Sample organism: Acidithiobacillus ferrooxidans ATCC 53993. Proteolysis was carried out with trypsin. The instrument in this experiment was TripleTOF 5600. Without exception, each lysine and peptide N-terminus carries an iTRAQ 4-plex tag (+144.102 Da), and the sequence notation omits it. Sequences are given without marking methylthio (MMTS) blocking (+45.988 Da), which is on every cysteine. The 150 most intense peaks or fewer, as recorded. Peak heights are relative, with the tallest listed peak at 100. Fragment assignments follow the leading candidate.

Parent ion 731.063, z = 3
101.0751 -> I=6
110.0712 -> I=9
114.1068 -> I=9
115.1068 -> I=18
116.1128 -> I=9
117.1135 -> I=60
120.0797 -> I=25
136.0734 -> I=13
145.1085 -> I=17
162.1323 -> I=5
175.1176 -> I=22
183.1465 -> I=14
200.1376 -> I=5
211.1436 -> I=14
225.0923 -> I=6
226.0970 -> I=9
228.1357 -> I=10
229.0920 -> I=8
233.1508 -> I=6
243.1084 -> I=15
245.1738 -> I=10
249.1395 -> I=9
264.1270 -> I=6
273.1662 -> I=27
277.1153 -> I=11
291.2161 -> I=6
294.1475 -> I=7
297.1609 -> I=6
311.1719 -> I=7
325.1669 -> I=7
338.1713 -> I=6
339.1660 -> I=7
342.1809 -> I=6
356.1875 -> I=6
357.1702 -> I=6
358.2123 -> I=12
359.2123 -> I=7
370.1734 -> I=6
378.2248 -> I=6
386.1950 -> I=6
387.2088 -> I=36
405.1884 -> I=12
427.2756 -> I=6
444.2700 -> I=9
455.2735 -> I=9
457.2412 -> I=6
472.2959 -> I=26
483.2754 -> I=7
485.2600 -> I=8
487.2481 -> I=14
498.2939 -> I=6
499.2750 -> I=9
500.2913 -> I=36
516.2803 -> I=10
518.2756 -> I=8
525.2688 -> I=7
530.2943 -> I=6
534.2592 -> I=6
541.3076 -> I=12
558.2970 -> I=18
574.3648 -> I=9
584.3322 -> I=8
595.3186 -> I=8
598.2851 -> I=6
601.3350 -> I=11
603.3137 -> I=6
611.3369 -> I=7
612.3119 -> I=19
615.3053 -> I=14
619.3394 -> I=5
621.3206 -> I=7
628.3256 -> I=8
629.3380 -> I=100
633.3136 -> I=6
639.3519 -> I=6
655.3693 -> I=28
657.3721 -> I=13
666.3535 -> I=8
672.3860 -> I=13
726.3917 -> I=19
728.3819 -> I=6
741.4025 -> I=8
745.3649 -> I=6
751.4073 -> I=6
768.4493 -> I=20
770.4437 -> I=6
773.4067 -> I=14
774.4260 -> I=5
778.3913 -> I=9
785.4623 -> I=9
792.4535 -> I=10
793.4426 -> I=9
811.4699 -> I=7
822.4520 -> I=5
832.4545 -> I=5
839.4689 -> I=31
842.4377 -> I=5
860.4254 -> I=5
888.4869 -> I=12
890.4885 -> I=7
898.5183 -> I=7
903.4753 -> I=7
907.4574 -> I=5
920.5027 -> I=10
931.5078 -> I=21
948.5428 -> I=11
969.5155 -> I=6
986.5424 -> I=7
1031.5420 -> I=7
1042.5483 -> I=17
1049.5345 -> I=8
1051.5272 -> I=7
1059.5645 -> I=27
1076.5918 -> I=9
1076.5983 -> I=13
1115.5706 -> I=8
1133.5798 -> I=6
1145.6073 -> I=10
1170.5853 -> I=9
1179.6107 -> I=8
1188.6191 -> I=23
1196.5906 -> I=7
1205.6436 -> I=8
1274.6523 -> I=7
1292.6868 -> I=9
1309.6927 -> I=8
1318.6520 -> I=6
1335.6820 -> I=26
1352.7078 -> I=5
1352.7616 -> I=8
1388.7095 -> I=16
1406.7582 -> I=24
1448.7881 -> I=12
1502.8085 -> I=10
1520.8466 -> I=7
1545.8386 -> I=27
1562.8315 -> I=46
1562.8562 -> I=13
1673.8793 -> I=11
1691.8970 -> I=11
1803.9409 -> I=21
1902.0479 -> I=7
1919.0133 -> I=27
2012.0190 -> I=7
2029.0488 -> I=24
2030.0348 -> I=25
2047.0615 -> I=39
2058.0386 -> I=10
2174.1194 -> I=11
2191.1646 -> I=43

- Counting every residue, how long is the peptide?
  Residues: 16.

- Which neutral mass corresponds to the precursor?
  From (m/z − 1.00728) × 3 we get 2190.167 Da.

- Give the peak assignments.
  - reporter ion, 114.1068
- reporter ion, 115.1068
- reporter ion, 116.1128
- reporter ion, 117.1135
- imm. F, 120.0797
- imm. Y, 136.0734
- tag ion, 145.1085
- y1, 175.1176
- PL-CO internal, 183.1465
- PL internal, 211.1436
- NN internal, 229.0920
- a1, 245.1738
- b1, 273.1662
- FE internal, 277.1153
- PLF internal, 358.2123
- b2, 387.2088
- y3-NH3, 427.2756
- a3, 472.2959
- b3-NH3, 483.2754
- b3, 500.2913
- y8-NH3(2+), 530.2943
- y4-NH3, 541.3076
- a4, 601.3350
- y9(2+), 603.3137
- b4-NH3, 612.3119
- b4, 629.3380
- y5-NH3, 655.3693
- y5, 672.3860
- b5, 726.3917
- y6-NH3, 768.4493
- y12-NH3(2+), 773.4067
- y6, 785.4623
- a6, 811.4699
- b6-NH3, 822.4520
- b6, 839.4689
- y7-NH3, 931.5078
- y7, 948.5428
- b7-NH3, 969.5155
- b7, 986.5424
- y8-NH3, 1059.5645
- y8, 1076.5983
- b8, 1115.5706
- y9-NH3, 1188.6191
- y9, 1205.6436
- y10-NH3, 1335.6820
- y10, 1352.7078
- b10-H2O, 1388.7095
- y11-NH3, 1448.7881
- y12-NH3, 1545.8386
- y12, 1562.8315
- y13-H2O, 1673.8793
- y13, 1691.8970
- y15, 1919.0133
- parent, 2191.1646

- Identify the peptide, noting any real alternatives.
  QNLEPLFEQYINNLRR
Confidence: 99%

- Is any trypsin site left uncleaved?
  Number missed: 1, directly after R15.

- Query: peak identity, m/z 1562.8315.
  Identity of m/z 1562.8315: y12 - the last 12 residues (PLFEQYINNLRR), charge 1+.

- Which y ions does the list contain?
  y1, y5, y6, y7, y8, y9, y10, y12, y13 and y15.

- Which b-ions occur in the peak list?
  b1, b2, b3, b4, b5, b6, b7 and b8.